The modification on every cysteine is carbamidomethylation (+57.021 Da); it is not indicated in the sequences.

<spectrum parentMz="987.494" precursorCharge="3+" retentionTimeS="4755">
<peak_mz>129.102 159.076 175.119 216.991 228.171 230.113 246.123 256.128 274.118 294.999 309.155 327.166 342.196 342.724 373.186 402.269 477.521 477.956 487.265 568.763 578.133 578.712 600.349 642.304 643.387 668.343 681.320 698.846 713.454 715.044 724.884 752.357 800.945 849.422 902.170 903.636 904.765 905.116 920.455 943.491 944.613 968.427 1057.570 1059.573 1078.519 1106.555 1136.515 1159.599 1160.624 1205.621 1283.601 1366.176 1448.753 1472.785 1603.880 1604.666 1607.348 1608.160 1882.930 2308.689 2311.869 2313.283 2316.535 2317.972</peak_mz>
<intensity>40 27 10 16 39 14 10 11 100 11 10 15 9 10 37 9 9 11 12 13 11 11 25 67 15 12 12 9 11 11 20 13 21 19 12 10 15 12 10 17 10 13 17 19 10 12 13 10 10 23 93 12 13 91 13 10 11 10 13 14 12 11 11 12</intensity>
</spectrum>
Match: SAAPTQSAGGHIPFK[GG]IPGQNETAYTFR [0.90]
PTMs: a diglycine remnant of ubiquitin on K15 | Cleavages seen: 7 of 26 | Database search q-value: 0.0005 | From protein: Cytoplasm protein (A0A0F7SJK3) | Location: 359-385 | Taxon: Phaffia rhodozyma | Observed mass: 2959.460 Da | Residues the ladder does not order: S1-A2, T5-I12, P13-K15, P17-F26
Fragment matches: 159.076: b2+; 175.119: y1+; 230.113: b3+; 309.155: b4-H2O+; 327.166: b4+; 487.265: int PFK[GG]; 600.349: int IPFK[GG]; 642.304: y11++; 698.846: y12++; 1078.519: b12+; 1283.601: y11+; 1366.176: y24++; 1882.930: y15+

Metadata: The sample was obtained from Phaffia rhodozyma. Sample conditions: strain: CBS 6938; material: cells; time: 12 h culture; extract: K-ε-GG ubiquitin remnant peptide enrichment. The peptides come from proteins digested with trypsin. Spectra were recorded on Q Exactive HF-X using HCD fragmentation.